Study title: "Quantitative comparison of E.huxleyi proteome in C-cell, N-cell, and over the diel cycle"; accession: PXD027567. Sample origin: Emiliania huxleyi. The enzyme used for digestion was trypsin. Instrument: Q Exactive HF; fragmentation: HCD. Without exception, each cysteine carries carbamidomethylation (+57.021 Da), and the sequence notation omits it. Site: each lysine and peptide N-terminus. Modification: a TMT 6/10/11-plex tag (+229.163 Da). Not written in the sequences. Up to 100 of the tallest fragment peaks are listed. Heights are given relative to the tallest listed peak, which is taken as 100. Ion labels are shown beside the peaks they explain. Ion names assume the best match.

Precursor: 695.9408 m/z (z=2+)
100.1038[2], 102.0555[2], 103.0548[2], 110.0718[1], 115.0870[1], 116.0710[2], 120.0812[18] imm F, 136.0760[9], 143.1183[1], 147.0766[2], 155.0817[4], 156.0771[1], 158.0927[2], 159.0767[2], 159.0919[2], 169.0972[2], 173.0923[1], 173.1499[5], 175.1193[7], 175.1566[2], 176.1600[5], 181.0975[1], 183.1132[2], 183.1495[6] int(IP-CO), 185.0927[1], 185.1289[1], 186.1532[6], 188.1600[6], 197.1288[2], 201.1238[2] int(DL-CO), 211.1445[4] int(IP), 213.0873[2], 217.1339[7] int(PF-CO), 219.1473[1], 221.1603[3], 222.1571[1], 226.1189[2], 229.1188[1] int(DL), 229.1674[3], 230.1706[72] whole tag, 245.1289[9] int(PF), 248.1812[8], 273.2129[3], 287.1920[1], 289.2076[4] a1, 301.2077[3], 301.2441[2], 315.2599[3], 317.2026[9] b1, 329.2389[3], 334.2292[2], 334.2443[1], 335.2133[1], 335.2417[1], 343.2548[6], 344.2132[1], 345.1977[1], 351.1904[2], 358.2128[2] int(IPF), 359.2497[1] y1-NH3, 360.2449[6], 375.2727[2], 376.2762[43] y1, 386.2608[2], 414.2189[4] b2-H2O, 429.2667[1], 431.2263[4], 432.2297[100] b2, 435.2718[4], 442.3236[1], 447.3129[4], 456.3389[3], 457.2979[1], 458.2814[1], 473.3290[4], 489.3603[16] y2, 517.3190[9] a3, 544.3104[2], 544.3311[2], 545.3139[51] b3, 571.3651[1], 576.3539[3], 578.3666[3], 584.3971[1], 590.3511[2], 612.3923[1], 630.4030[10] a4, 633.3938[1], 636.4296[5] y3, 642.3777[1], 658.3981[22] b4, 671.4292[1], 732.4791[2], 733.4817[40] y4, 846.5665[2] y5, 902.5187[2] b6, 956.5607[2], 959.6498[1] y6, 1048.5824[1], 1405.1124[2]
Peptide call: SDLIPFLK [high]
Mods: only the fixed ones | Chemical formula: C61[13C]8H113N11[15N]2O16 | Precursor mass error: +2.4 ppm | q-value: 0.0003 | Protein: Uncharacterized protein (EMIHUDRAFT_457790, R1CMY0) | Residues: 41-48 | Protein's organism: Emiliania huxleyi | Residues whose order the peaks leave open: none